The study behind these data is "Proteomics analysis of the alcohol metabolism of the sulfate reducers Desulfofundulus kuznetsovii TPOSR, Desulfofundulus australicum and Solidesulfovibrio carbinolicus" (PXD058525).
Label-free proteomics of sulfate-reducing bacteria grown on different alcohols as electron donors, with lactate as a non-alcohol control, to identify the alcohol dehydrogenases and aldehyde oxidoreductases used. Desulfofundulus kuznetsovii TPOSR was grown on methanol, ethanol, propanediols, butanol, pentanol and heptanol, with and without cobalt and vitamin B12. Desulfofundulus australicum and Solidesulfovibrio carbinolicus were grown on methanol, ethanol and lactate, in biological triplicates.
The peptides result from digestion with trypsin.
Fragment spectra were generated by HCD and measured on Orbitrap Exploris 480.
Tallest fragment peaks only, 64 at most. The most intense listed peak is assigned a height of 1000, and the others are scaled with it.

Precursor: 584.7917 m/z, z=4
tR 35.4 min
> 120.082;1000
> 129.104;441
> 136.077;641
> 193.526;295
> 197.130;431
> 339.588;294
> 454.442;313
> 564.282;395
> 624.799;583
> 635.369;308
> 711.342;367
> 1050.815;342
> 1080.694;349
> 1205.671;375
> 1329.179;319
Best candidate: KEREDQIDFSITYFMTGQK (confidence 60%) / something else (confidence 40%)
Peaks accounted for: 120.08: F immonium | 129.10: y1-H2O | 136.08: Y immonium | 564.28: y5 | 624.80: b10(2+) | 711.34: y6